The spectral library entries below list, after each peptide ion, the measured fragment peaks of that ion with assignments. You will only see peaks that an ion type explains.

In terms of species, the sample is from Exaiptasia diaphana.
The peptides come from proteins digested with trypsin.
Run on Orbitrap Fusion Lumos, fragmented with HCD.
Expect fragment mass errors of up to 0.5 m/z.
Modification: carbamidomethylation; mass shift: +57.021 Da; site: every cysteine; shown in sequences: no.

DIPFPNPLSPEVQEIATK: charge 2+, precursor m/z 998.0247
120.14; 28 (immonium F) | 129.16; 29 (y1-H2O) | 147.17; 14 (y1) | 201.18; 33 (a2) | 211.20; 14 (b2-H2O) | 229.14; 15 (b2) |
248.19; 19 (y2) | 298.22; 32 (a3) | 319.24; 15 (y3) | 326.21; 33 (b3) | 551.39; 14 (y10++) | 656.38; 24 (a6 or y12++) |
689.41; 18 (y6) | 762.10; 54 (y14++) | 788.40; 14 (y7) | 835.59; 24 (y15++) | 981.54; 39 (b9) | 982.57; 20 (b9 13C) |
1014.56; 100 (y9) | 1015.57; 65 (y9 13C) | 1101.64; 71 (y10) | 1102.56; 37 (y10 13C) | 1214.67; 13 (y11) | 1311.80; 77 (y12) |
1312.77; 58 (y12 13C) | 1522.88; 17 (y14) | 1523.85; 14 (y14 13C)
Reliability: confident, 99%

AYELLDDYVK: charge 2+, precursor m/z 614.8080
129.22; 36 (y1-H2O) | 136.19; 76 (immonium Y) | 147.17; 23 (y1) | 207.25; 100 (a2) | 228.22; 10 (y2-H2O) | 235.24; 46 (b2) |
246.24; 12 (y2) | 364.26; 20 (b3) | 409.35; 15 (y3) | 507.33; 12 (y4-NH3) | 524.36; 17 (y4) | 639.39; 30 (y5) |
640.40; 12 (y5 13C) | 752.45; 41 (y6) | 753.44; 15 (y6 13C) | 865.56; 42 (y7) | 866.54; 21 (y7 13C) | 976.54; 12 (y8-H2O) |
994.57; 45 (y8) | 995.57; 26 (y8 13C)
Reliability: confident, 99%